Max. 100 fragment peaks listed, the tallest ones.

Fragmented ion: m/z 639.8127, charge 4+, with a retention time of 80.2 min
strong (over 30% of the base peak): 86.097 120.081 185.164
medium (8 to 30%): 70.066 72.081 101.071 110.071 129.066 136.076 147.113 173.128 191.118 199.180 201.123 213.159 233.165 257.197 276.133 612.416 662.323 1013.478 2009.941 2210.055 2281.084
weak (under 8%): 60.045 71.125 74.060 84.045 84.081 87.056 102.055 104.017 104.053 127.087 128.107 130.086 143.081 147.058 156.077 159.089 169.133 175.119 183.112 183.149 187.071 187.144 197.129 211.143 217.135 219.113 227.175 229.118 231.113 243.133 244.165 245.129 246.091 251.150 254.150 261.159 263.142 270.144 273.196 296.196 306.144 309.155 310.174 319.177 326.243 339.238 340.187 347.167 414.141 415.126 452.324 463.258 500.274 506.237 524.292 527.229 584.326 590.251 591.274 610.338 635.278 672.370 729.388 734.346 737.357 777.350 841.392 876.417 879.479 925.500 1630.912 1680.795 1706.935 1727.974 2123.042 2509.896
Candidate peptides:
* GAFASLSELHC[+71.0371]DKLHVDPENFR (0.90)
Error: -0.4 ppm
Share of listed intensity explained: 62%
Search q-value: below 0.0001
Order not shown by the fragments: G1-A2, S7-L14, P18-F21
Labelled peaks: {"175.119": "y1", "662.323": "y5", "777.350": "y6", "876.417": "y7", "1013.478": "y8", "2009.941": "y16", "2123.042": "y17", "2210.055": "y18", "737.357": "y18+++", "2281.084": "y19", "129.066": "b2", "276.133": "b3", "347.167": "b4", "1680.795": "b15", "101.071": "a2", "319.177": "a4", "173.128": "int(SL-CO)", "183.112": "int(SL-H2O)", "191.118": "int(AF-CO)", "201.123": "int(SL)", "219.113": "int(AF)", "243.133": "int(EL)", "251.150": "int(LH)", "306.144": "int(FAS)", "60.045": "immonium S", "70.066": "immonium P", "72.081": "immonium V", "84.045": "immonium E-H2O", "84.081": "immonium K-NH3", "86.097": "immonium L/I", "87.056": "immonium N", "102.055": "immonium E", "110.071": "immonium H", "120.081": "immonium F"}

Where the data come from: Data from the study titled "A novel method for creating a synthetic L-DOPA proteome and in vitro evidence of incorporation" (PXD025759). The sample was obtained from Homo sapiens. The sample: strain: SH-SY5Y; material: cell lysate tryptic digest (pooled, untreated cells); treatment: none (unconverted control digest); dose: none. The proteins underwent trypsin digestion. The mass spectrometer was Q Exactive.